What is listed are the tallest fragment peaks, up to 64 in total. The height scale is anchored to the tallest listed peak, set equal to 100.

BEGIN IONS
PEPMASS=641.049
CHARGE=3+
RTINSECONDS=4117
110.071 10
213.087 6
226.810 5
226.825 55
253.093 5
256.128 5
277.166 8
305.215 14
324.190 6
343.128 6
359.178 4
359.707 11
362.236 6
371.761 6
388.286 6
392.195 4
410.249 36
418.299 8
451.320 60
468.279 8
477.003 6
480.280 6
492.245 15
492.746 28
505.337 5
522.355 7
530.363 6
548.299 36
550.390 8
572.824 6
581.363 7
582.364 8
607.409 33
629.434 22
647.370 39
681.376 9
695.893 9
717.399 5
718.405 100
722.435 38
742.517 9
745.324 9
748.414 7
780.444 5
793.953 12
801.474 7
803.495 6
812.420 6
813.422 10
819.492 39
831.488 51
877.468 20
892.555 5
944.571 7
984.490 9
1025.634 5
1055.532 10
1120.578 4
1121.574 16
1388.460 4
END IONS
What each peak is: b5+ 718.405 | y1+ 451.320 | b6+ 831.488 | b4+ 647.370 | y5+ 819.492 | y4+ 722.435 | b3+ 548.299 | y5++ 410.249 | y3+ 607.409 | intact tag 305.215 | y2+ 550.390 | y5-H2O+ 801.474 | b7+ 944.571 | a6+ 803.495 | y7-H2O++ 480.280 | b1+ 362.236 | int PD 213.087 | y13++ 780.444 | int GTP 256.128
Sequence: [+304.2071]-GADVALIGTPDGVK[+304.2071], almost certain, 99%
Formula: C73[13C]14H147N17[15N]4O26
Matched intensity: 55%
Backbone bonds with an ion: 11 of 13
Measured neutral mass: 1920.125 Da
Residues whose order the peaks leave open: A2-D3, G8-T9

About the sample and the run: Peptides were generated by digestion with trypsin. These spectra were measured on Orbitrap Fusion Lumos.